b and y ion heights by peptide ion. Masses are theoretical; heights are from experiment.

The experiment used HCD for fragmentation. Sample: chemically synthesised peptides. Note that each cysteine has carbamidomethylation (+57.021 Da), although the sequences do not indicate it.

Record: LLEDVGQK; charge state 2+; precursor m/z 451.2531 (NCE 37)
[
1. mz[147.113] = 350 (y1)
2. mz[227.175] = 280 (b2)
3. mz[275.171] = 200 (y2)
4. mz[332.193] = 999 (y3)
5. mz[431.261] = 959 (y4)
6. mz[471.245] = 10 (b4)
7. mz[546.288] = 440 (y5)
8. mz[675.331] = 849 (y6)
9. mz[788.415] = 410 (y7)
]

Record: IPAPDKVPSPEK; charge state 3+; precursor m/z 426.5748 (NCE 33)
[
1. mz[147.113] = 170 (y1)
2. mz[211.144] = 90 (b2)
3. mz[276.155] = 50 (y2)
4. mz[279.150] = 300 (y5++)
5. mz[282.181] = 20 (b3)
6. mz[328.684] = 10 (y6++)
7. mz[373.208] = 689 (y3)
8. mz[392.732] = 20 (y7++)
9. mz[450.245] = 20 (y8++)
10. mz[460.240] = 200 (y4)
11. mz[494.261] = 40 (b5)
12. mz[498.772] = 619 (y9++)
13. mz[534.290] = 140 (y10++)
14. mz[557.293] = 999 (y5)
15. mz[582.817] = 70 (y11++)
16. mz[622.356] = 80 (b6)
17. mz[656.361] = 130 (y6)
18. mz[784.456] = 90 (y7)
19. mz[899.483] = 90 (y8)
20. mz[996.536] = 180 (y9)
21. mz[1067.573] = 20 (y10)
]

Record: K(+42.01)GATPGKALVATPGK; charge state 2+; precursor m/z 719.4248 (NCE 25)
[
1. mz[147.113] = 20 (y1)
2. mz[228.134] = 110 (b2)
3. mz[299.171] = 190 (b3)
4. mz[301.187] = 999 (y3)
5. mz[400.219] = 370 (b4)
6. mz[402.235] = 170 (y4)
7. mz[473.272] = 60 (y5)
8. mz[519.819] = 40 (y11++)
9. mz[554.293] = 50 (b6)
10. mz[965.578] = 130 (b10)
11. mz[1036.615] = 150 (b11)
12. mz[1038.631] = 779 (y11)
13. mz[1137.663] = 699 (b12)
14. mz[1139.678] = 140 (y12)
15. mz[1210.715] = 40 (y13)
]

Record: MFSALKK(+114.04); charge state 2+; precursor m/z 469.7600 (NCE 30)
[
1. mz[261.156] = 130 (y1)
2. mz[279.116] = 130 (b2)
3. mz[366.148] = 70 (b3)
4. mz[389.251] = 260 (y2)
5. mz[404.240] = 40 (y6++)
6. mz[502.335] = 190 (y3)
7. mz[573.372] = 170 (y4)
8. mz[660.404] = 999 (y5)
9. mz[807.472] = 380 (y6)
]

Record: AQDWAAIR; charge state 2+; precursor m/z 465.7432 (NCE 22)
[
1. mz[175.119] = 50 (y1)
2. mz[200.103] = 460 (b2)
3. mz[288.203] = 40 (y2)
4. mz[315.130] = 150 (b3)
5. mz[359.240] = 90 (y3)
6. mz[430.225] = 70 (y7++)
7. mz[430.277] = 180 (y4)
8. mz[501.209] = 30 (b4)
9. mz[572.246] = 20 (b5)
10. mz[616.357] = 240 (y5)
11. mz[731.383] = 999 (y6)
]

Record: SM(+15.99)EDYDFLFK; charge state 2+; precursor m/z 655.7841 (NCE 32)
[
1. mz[147.113] = 270 (y1)
2. mz[235.075] = 549 (b2)
3. mz[294.181] = 589 (y2)
4. mz[364.117] = 100 (b3)
5. mz[407.265] = 220 (y3)
6. mz[479.144] = 70 (b4)
7. mz[554.334] = 290 (y4)
8. mz[612.268] = 60 (y9++)
9. mz[669.361] = 200 (y5)
10. mz[757.234] = 30 (b6)
11. mz[832.424] = 330 (y6)
12. mz[904.303] = 30 (b7)
13. mz[947.451] = 430 (y7)
14. mz[1076.494] = 999 (y8)
]

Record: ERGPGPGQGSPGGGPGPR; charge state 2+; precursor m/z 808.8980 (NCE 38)
[
1. mz[175.119] = 120 (y1)
2. mz[272.172] = 110 (y2)
3. mz[286.151] = 480 (b2)
4. mz[329.193] = 20 (y3)
5. mz[343.172] = 180 (b3)
6. mz[426.246] = 170 (y4)
7. mz[462.220] = 120 (b10++)
8. mz[483.267] = 120 (y5)
9. mz[497.247] = 120 (b5)
10. mz[540.289] = 100 (y6)
11. mz[560.778] = 200 (y13++)
12. mz[589.289] = 70 (y14++)
13. mz[596.279] = 20 (b14++)
14. mz[597.310] = 80 (y7)
15. mz[637.815] = 430 (y15++)
16. mz[651.321] = 40 (b7)
17. mz[666.326] = 300 (y16++)
18. mz[694.363] = 809 (y8)
19. mz[744.377] = 999 (y17++)
20. mz[779.379] = 110 (b8)
21. mz[781.395] = 240 (y9)
22. mz[836.401] = 80 (b9)
23. mz[838.417] = 649 (y10)
24. mz[923.433] = 300 (b10)
25. mz[966.475] = 150 (y11)
26. mz[1023.497] = 170 (y12)
27. mz[1077.507] = 80 (b12)
28. mz[1120.549] = 390 (y13)
29. mz[1134.529] = 110 (b13)
30. mz[1177.571] = 250 (y14)
31. mz[1191.550] = 350 (b14)
32. mz[1274.624] = 220 (y15)
33. mz[1331.645] = 460 (y16)
34. mz[1345.624] = 180 (b16)
35. mz[1442.677] = 40 (b17)
]

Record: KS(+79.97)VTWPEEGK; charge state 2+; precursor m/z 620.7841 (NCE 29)
[
1. mz[147.113] = 130 (y1)
2. mz[204.134] = 400 (y2)
3. mz[296.101] = 80 (b2)
4. mz[333.177] = 220 (y3)
5. mz[462.219] = 60 (y4)
6. mz[559.272] = 999 (y5)
7. mz[682.296] = 50 (b5)
8. mz[745.352] = 260 (y6)
9. mz[846.399] = 280 (y7)
10. mz[908.391] = 50 (b7)
11. mz[945.468] = 230 (y8)
12. mz[1112.466] = 80 (y9)
]

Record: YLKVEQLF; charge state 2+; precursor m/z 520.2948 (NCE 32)
[
1. mz[166.086] = 999 (y1)
2. mz[277.155] = 170 (b2)
3. mz[279.170] = 280 (y2)
4. mz[381.213] = 90 (b6++)
5. mz[405.250] = 50 (b3)
6. mz[504.318] = 130 (b4)
7. mz[633.361] = 150 (b5)
8. mz[761.419] = 480 (b6)
9. mz[763.435] = 280 (y6)
10. mz[874.503] = 150 (b7)
11. mz[876.519] = 60 (y7)
]

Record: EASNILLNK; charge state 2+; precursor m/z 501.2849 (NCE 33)
[
1. mz[147.113] = 280 (y1)
2. mz[201.087] = 150 (b2)
3. mz[261.156] = 999 (y2)
4. mz[288.119] = 20 (b3)
5. mz[374.240] = 819 (y3)
6. mz[402.162] = 30 (b4)
7. mz[487.324] = 899 (y4)
8. mz[515.246] = 30 (b5)
9. mz[600.408] = 280 (y5)
10. mz[714.451] = 130 (y6)
11. mz[801.483] = 270 (y7)
12. mz[872.520] = 70 (y8)
]

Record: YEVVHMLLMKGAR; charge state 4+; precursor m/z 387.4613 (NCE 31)
[
1. mz[175.119] = 320 (y1)
2. mz[216.140] = 100 (y4++)
3. mz[246.156] = 50 (y2)
4. mz[281.660] = 100 (y5++)
5. mz[293.113] = 140 (b2)
6. mz[303.178] = 999 (y3)
7. mz[314.658] = 30 (b5++)
8. mz[338.202] = 110 (y6++)
9. mz[352.865] = 450 (y9+++)
10. mz[385.888] = 160 (y10+++)
11. mz[392.182] = 60 (b3)
12. mz[394.744] = 90 (y7++)
13. mz[418.911] = 50 (y11+++)
14. mz[431.272] = 759 (y4)
15. mz[460.264] = 260 (y8++)
16. mz[528.794] = 689 (y9++)
17. mz[562.313] = 569 (y5)
18. mz[578.328] = 100 (y10++)
19. mz[628.309] = 70 (b5)
20. mz[675.397] = 470 (y6)
21. mz[759.349] = 40 (b6)
22. mz[788.481] = 350 (y7)
23. mz[872.433] = 30 (b7)
24. mz[919.522] = 310 (y8)
25. mz[985.518] = 10 (b8)
]

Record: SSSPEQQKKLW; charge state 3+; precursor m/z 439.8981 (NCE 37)
[
1. mz[175.071] = 679 (b2)
2. mz[205.097] = 999 (y1)
3. mz[318.181] = 460 (y2)
4. mz[415.748] = 40 (y6++)
5. mz[446.276] = 340 (y3)
6. mz[480.269] = 130 (y7++)
7. mz[528.795] = 669 (y8++)
8. mz[572.311] = 100 (y9++)
9. mz[574.371] = 240 (y4)
10. mz[615.828] = 10 (y10++)
11. mz[702.430] = 90 (y5)
12. mz[830.488] = 80 (y6)
13. mz[959.531] = 100 (y7)
14. mz[1056.584] = 30 (y8)
]

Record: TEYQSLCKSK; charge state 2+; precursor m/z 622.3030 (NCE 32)
[
1. mz[147.113] = 110 (y1)
2. mz[231.098] = 999 (b2)
3. mz[234.145] = 190 (y2)
4. mz[362.240] = 130 (y3)
5. mz[394.161] = 150 (b3)
6. mz[425.726] = 50 (y7++)
7. mz[507.258] = 699 (y8++)
8. mz[522.270] = 240 (y4)
9. mz[571.779] = 130 (y9++)
10. mz[609.251] = 20 (b5)
11. mz[635.354] = 160 (y5)
12. mz[722.387] = 749 (y6)
13. mz[850.445] = 330 (y7)
14. mz[1010.461] = 10 (b8)
15. mz[1013.508] = 709 (y8)
16. mz[1097.493] = 40 (b9)
17. mz[1142.551] = 20 (y9)
]

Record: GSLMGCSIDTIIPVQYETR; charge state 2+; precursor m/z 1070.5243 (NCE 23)
[
1. mz[175.119] = 20 (y1)
2. mz[276.167] = 20 (y2)
3. mz[389.185] = 20 (b4)
4. mz[405.209] = 40 (y3)
5. mz[568.273] = 50 (y4)
6. mz[606.237] = 20 (b6)
7. mz[696.331] = 50 (y5)
8. mz[806.354] = 40 (b8)
9. mz[876.435] = 20 (y15++)
10. mz[892.452] = 999 (y7)
11. mz[921.380] = 50 (b9)
12. mz[941.956] = 20 (y16++)
13. mz[1005.536] = 270 (y8)
14. mz[1022.428] = 30 (b10)
15. mz[1135.512] = 80 (b11)
16. mz[1219.668] = 50 (y10)
17. mz[1248.596] = 190 (b12)
18. mz[1334.695] = 100 (y11)
19. mz[1447.779] = 20 (y12)
20. mz[1534.811] = 20 (y13)
]